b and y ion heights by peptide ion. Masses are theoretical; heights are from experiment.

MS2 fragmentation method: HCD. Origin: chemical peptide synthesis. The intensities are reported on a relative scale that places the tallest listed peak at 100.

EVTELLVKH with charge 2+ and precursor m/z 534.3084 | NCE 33
156.077(100) "y1"
229.118(21) "b2"
284.172(37) "y2"
305.208(3) "y5 2+"
330.166(6) "b3"
369.729(3) "y6 2+"
383.240(24) "y3"
420.253(27) "y7 2+"
459.209(6) "b4"
469.787(5) "y8 2+"
496.324(28) "y4"
572.293(5) "b5"
609.408(32) "y5"
685.377(4) "b6"
738.451(17) "y6"
839.499(49) "y7"
938.567(2) "y8"

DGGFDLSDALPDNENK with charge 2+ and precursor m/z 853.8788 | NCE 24
147.113(1) "y1"
173.056(1) "b2"
230.077(6) "b3"
261.156(4) "y2"
377.146(6) "b4"
390.198(2) "y3"
492.173(13) "b5"
504.241(5) "y4"
605.257(11) "b6"
608.296(1) "y11 2+"
619.268(3) "y5"
665.810(1) "y12 2+"
692.289(5) "b7"
716.321(100) "y6"
739.344(1) "y13 2+"
767.855(1) "y14 2+"
796.365(1) "y15 2+"
807.316(3) "b8"
829.405(16) "y7"
878.353(15) "b9"
900.442(11) "y8"
991.437(18) "b10"
1015.469(16) "y9"
1088.490(1) "b11"
1102.501(36) "y10"
1203.516(1) "b12"
1215.585(9) "y11"
1317.559(1) "b13"
1330.612(11) "y12"
1446.602(1) "b14"
1477.681(1) "y13"

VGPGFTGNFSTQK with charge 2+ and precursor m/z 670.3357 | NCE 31
147.113(9) "y1"
157.097(4) "b2"
254.150(2) "b3"
275.171(5) "y2"
311.171(5) "b4"
376.219(8) "y3"
441.719(1) "y8 2+"
458.240(5) "b5"
463.251(11) "y4"
515.254(2) "y9 2+"
559.287(1) "b6"
592.291(100) "y11 2+"
610.320(7) "y5"
616.309(1) "b7"
620.801(32) "y12 2+"
724.362(4) "y6"
781.384(27) "y7"
882.432(45) "y8"
1029.500(15) "y9"
1086.521(22) "y10"
1183.574(4) "y11"
1240.596(3) "y12"

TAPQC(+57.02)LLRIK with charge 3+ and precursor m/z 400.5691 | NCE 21
173.092(14) "b2"
260.197(1) "y2"
401.752(1) "y6 2+"
416.298(1) "y3"
465.781(2) "y7 2+"
514.308(100) "y8 2+"
527.297(1) "b9 2+"
529.382(1) "y4"
549.826(5) "y9 2+"
642.466(1) "y5"
802.497(3) "y6"
930.555(1) "y7"

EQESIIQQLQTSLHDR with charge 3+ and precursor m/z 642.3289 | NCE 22
175.119(1) "y1"
258.108(7) "b2"
290.146(1) "y2"
314.164(1) "y5 2+"
364.688(3) "y6 2+"
387.151(1) "b3"
427.205(2) "y3"
428.717(3) "y7 2+"
474.183(1) "b4"
485.259(5) "y8 2+"
540.289(3) "y4"
549.289(11) "y9 2+"
587.267(1) "b5"
613.318(38) "y10 2+"
627.321(2) "y5"
669.860(100) "y11 2+"
700.351(1) "b6"
726.402(24) "y12 2+"
728.369(3) "y6"
769.918(40) "y13 2+"
828.410(1) "b7"
834.439(37) "y14 2+"
856.427(3) "y7"
898.469(1) "y15 2+"
956.468(1) "b8"
969.511(2) "y8"
1069.552(1) "b9"
1097.570(1) "y9"
1225.628(1) "y10"

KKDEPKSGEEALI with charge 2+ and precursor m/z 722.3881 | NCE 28
132.102(1) "y1"
245.186(6) "y2"
257.197(4) "b2"
372.224(4) "b3"
501.267(10) "b4"
564.780(4) "b10 2+"
600.299(36) "b11 2+"
656.841(100) "b12 2+"
658.341(6) "y12 2+"
726.414(4) "b6"
943.509(6) "y9"
999.511(2) "b9"
1072.552(2) "y10"
1128.553(2) "b10"
1187.579(4) "y11"
1199.590(7) "b11"

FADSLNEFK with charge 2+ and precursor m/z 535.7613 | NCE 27
147.113(4) "y1"
219.113(48) "b2"
294.181(11) "y2"
334.140(12) "b3"
421.172(3) "b4"
423.224(3) "y3"
426.709(1) "y7 2+"
462.227(1) "y8 2+"
534.256(1) "b5"
537.267(11) "y4"
648.299(1) "b6"
650.351(9) "y5"
737.383(22) "y6"
852.410(100) "y7"
923.447(36) "y8"

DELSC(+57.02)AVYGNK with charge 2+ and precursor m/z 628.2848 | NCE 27
147.113(57) "y1"
245.077(100) "b2"
261.156(24) "y2"
318.177(22) "y3"
358.161(13) "b3"
445.193(17) "b4"
481.241(39) "y4"
506.250(17) "y9 2+"
811.377(48) "y7"
898.409(97) "y8"
1011.493(42) "y9"

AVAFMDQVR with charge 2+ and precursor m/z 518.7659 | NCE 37
171.113(70) "b2"
175.119(26) "y1"
242.150(20) "b3"
274.187(5) "y2"
389.218(1) "b4"
402.246(45) "y3"
517.273(31) "y4"
648.313(61) "y5"
795.382(50) "y6"
866.419(100) "y7"
965.487(1) "y8"